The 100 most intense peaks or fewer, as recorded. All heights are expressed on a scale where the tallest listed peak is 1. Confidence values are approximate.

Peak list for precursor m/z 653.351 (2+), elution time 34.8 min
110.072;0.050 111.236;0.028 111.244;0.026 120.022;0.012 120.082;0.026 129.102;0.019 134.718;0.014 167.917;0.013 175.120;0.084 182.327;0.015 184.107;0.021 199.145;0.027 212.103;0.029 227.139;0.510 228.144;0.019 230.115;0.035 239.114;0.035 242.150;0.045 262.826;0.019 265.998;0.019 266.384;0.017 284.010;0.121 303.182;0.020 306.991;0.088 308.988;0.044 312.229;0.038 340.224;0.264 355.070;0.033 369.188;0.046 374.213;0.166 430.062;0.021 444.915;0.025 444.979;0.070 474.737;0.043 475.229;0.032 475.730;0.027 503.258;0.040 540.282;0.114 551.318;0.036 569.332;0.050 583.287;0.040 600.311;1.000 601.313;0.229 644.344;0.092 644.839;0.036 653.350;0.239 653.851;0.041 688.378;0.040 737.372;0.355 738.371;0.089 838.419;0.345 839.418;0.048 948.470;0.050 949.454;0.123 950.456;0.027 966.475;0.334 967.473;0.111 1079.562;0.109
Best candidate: [+42.0106]-ALLQTHPEAQR
Certainty: 99%
Elemental formula: C56H92N18O18
Calculated mass: 1304.6837 Da
Protein: FLYWCH family member 2 (FLYWCH2, Q96CP2)
Protein positions: 79-89
Organism: Homo sapiens
Precursor neutral mass: 1304.687 Da
Matched peaks:
175.120 y1+
303.182 y2+
374.213 y3+
503.258 y4+
600.311 y5+
737.372 y6+
369.188 y6++
838.419 y7+
966.475 y8+
1079.562 y9+
540.282 y9++
227.139 b2+
340.224 b3+
569.332 b5+
583.287 y5-NH3+
948.470 y8-H2O+
949.454 y8-NH3+
474.737 y8-H2O++
475.229 y8-NH3++
551.318 b5-H2O+
688.378 b6-H2O+
199.145 a2+
312.229 a3+
644.344 precursor-H2O++
653.350 precursor++
212.103 QT-H2O internal
230.115 QT internal
239.114 TH internal
242.150 LQ internal
110.072 imm H
228.144 b2+ 13C
475.730 y8-NH3++ 13C
601.313 y5+ 13C
653.851 precursor++ 13C
738.371 y6+ 13C
839.418 y7+ 13C
950.456 y8-NH3+ 13C
967.473 y8+ 13C

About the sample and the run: Origin (species): Homo sapiens. Digestion was done with trypsin. Fragmentation: HCD.